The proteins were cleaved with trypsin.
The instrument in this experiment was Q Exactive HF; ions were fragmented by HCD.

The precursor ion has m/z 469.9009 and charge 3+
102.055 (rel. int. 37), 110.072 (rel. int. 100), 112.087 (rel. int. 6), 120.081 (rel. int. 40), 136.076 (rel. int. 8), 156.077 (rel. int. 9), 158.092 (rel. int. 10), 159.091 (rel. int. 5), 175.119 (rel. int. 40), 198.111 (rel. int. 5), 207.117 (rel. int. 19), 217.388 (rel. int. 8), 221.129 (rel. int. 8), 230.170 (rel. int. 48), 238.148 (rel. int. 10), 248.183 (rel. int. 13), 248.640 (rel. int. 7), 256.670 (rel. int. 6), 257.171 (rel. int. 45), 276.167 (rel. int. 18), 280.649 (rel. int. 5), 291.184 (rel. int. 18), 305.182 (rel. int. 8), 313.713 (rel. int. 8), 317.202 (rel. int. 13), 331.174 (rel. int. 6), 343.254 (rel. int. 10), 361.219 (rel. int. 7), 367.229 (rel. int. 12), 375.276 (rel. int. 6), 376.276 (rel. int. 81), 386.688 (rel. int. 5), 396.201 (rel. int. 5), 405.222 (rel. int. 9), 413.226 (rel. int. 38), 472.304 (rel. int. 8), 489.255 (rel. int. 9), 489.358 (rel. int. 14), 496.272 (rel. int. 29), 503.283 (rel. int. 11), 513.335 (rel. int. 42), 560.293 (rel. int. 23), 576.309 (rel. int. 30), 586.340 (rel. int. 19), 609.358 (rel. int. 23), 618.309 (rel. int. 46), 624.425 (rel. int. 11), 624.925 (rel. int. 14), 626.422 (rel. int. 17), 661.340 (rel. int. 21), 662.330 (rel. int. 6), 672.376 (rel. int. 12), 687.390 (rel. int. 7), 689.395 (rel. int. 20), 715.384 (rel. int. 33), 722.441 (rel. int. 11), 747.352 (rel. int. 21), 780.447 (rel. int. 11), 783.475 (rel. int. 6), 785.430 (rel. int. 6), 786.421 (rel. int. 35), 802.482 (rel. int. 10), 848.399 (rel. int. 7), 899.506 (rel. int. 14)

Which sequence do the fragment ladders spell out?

Converting the precursor at m/z 469.9009 (3+) to neutral mass gives 1406.681 Da.

y series, C-terminal end first, starting from the mass of water plus a proton (19.018):
y1 175.119: +156.101 = R
y2 276.167: +101.048 = T
y3 413.226: +137.059 = H
y4 560.293: +147.067 = F
y5 661.340: +101.047 = T
Whole peptide (MH+) minus the last y ion: 746.35 = a gap of unknown composition

The b series is read from the N-terminus and starts from a proton (1.007):
b1 317.202: +316.195 = S with the terminal +229.16
b2 503.283: +186.081 = W
b3 618.309: +115.026 = a gap consistent with D
b4 747.352: +129.043 = E
b5 848.399: +101.047 = T

The steps fix [TMT6plex]-SW<gap 115.026>ETFHTR, where a mass stands for residues that they leave open.

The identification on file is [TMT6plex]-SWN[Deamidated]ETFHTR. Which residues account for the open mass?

115.026 Da is N[Deamidated], whose residues add up to 115.027.
The peptide's calculated mass is 1406.678 Da.

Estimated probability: 99%
Identified fragments: 102.055 -> imm E, 110.072 -> imm H, 112.087 -> imm R-NH3, 120.081 -> imm F, 158.092 -> y1-NH3, 159.091 -> imm W, 175.119 -> y1, 198.111 -> y3-H2O++, 207.117 -> y3++, 230.170 -> tag ion, 276.167 -> y2, 280.649 -> y4++, 317.202 -> b1, 331.174 -> y5++, 386.688 -> y6-H2O++, 396.201 -> y3-NH3, 413.226 -> y3, 503.283 -> b2, 560.293 -> y4, 618.309 -> b3, 661.340 -> y5, 747.352 -> b4, 848.399 -> b5